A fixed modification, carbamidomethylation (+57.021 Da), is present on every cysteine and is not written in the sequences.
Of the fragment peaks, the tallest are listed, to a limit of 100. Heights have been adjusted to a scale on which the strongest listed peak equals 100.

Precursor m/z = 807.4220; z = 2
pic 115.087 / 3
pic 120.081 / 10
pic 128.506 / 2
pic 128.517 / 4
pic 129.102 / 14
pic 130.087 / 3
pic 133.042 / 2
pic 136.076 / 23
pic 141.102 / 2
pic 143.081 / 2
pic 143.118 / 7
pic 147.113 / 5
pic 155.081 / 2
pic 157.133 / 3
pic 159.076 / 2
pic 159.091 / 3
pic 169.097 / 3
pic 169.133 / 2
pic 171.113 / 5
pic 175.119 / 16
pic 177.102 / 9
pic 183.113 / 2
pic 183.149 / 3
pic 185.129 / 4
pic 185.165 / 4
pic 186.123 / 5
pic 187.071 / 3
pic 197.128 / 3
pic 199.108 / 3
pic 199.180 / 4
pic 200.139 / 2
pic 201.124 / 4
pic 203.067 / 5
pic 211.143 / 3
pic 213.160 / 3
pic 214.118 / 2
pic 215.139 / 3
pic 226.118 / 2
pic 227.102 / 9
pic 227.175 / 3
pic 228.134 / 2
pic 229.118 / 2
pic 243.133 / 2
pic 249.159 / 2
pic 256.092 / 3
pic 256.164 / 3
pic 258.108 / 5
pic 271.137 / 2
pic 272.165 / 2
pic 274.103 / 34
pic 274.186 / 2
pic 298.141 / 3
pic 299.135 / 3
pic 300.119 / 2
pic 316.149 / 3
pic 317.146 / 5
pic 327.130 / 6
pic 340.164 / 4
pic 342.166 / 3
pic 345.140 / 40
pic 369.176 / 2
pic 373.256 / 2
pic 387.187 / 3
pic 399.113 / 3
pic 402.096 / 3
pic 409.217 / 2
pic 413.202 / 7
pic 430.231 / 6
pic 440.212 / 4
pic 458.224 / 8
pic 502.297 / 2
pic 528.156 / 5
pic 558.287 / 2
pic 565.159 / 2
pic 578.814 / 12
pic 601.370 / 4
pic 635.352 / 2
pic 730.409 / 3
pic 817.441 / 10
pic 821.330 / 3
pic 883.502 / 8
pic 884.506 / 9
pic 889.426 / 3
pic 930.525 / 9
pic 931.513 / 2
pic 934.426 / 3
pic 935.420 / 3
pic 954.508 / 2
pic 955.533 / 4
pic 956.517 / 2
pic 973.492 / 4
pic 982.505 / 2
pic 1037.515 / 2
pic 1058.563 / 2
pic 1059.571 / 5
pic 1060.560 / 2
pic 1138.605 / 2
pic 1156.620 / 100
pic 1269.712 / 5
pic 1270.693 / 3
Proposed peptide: SDAALPELSEVEVVR - 99%
Modifications: none
Elemental formula: C69H116N18O26
Monoisotopic mass: 1612.8308 Da
Error: -0.8 ppm
Matched intensity: 61%
Cleavages seen: 13 of 14
Residues whose order the peaks leave open: S1-D2
Explained peaks:
| m/z | ion |
|---|---|
| 115.087 | int. AA-28 |
| 143.081 | int. AA |
| 157.133 | int. AL-28 |
| 159.076 | int. DA-28 |
| 175.119 | y1 |
| 183.113 | int. LS-18 |
| 183.149 | int. LP-28 |
| 185.129 | int. AL |
| 187.071 | int. DA |
| 199.108 | int. PE-28 |
| 201.124 | int. LS |
| 203.067 | b2 |
| 211.143 | int. LP |
| 215.139 | int. EL-28 |
| 227.102 | int. PE |
| 229.118 | int. EV |
| 243.133 | int. EL |
| 256.092 | b3-18 |
| 256.164 | int. AAL |
| 258.108 | int. DAA |
| 274.103 | b3 |
| 274.186 | y2 |
| 298.141 | int. SEV-18 |
| 316.149 | int. SEV |
| 317.146 | a4 |
| 327.130 | b4-18 |
| 345.140 | b4 |
| 373.256 | y3 |
| 430.231 | a5 |
| 440.212 | b5-18 |
| 458.224 | b5 |
| 502.297 | y4 |
| 578.814 | y10^2+ |
| 601.370 | y5 |
| 635.352 | y11^2+ |
| 730.409 | y6 |
| 817.441 | y7 |
| 930.525 | y8 |
| 1059.571 | y9 |
| 1138.605 | y10-18 |
| 1156.620 | y10 |
| 1269.712 | y11 |

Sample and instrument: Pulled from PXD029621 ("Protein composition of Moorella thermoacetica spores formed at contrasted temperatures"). organism=Moorella thermoacetica ATCC 39073. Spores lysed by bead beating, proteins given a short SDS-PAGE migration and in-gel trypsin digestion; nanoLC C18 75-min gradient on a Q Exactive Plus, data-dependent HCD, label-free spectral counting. Proteolysis: trypsin. Recorded with HCD fragmentation (instrument: Exactive Plus).